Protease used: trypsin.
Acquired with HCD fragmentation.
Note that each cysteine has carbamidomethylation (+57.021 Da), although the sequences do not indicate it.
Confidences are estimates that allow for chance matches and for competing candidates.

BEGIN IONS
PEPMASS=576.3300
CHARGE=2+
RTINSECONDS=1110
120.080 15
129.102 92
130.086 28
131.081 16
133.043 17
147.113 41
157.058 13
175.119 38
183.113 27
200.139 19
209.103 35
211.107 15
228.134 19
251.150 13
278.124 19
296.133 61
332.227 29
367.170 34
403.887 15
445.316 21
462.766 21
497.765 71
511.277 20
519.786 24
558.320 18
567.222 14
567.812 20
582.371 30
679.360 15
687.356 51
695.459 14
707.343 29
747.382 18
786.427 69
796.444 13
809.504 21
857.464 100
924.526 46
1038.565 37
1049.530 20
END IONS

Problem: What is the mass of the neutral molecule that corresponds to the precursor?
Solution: It is 1150.645 Da, since (m/z − 1.00728) × 2 gives that value.

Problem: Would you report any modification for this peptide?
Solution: No.

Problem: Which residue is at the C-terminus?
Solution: Lysine [K].

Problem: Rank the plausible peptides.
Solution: LNDNLHLGKK
Chance of being right: 99%

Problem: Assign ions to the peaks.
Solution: 129.102 y1-H2O, 924.526 y8, 147.113 y1, 1038.565 y9, 582.371 y5, 707.343 b6, 332.227 y3, 130.086 y1-NH3, 519.786 y9++, 445.316 y4, 809.504 y7, 462.766 y8++, 567.812 prec-NH3++, 511.277 y9-NH3++, 200.139 a2, 228.134 b2, 211.107 b2-NH3, 695.459 y6

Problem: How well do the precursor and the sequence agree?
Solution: The expected m/z is 576.3302, making the error -0.4 ppm.

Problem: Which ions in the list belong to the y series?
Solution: y1, y3, y4, y5, y6, y7, y8 and y9.

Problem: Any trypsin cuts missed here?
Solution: It contains 1, located after K9.

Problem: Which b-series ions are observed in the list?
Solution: b2 and b6.